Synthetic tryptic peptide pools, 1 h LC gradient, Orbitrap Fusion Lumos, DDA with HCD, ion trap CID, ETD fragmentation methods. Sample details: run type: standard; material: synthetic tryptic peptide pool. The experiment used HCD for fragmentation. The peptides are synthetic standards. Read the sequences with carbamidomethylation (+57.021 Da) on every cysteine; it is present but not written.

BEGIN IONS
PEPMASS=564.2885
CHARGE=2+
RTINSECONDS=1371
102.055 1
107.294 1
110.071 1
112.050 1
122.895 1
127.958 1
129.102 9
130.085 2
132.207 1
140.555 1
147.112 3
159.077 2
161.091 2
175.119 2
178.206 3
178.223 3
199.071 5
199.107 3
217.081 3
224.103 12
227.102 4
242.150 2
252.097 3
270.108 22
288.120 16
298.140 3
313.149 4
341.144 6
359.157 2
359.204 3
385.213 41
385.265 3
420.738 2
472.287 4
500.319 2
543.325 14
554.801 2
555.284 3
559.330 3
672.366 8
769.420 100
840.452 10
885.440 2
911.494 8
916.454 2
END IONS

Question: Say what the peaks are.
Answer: y1+ +R = 175.12 | y3+ +SP = 359.20 | y4+ +L = 472.29 | y5+ +A = 543.33 | y6+ +E = 672.37 | y7+ +P = 769.42 | y7++ = 385.21 | y8+ +A = 840.45 | y9+ +A = 911.49 | b2+ +ES = 217.08 | b3+ +A = 288.12 | b4+ +A = 359.16 | b2-H2O+ = 199.07 | b3-H2O+ = 270.11 | b4-H2O+ = 341.14 | a1+ = 102.06 | parent-H2O++ = 555.28 | SA internal = 159.08 | PE-CO internal = 199.11 | PE internal = 227.10 | APE internal = 298.14

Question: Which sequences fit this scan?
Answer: ESAAPEALSPR
Probability correct: 0.99

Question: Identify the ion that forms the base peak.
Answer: m/z 769.420 is labelled y7+, which refers to the last 7 residues (PEALSPR), charge 1+.

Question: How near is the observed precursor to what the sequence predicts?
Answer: Calculation gives m/z 564.2882, hence an error of +0.5 ppm.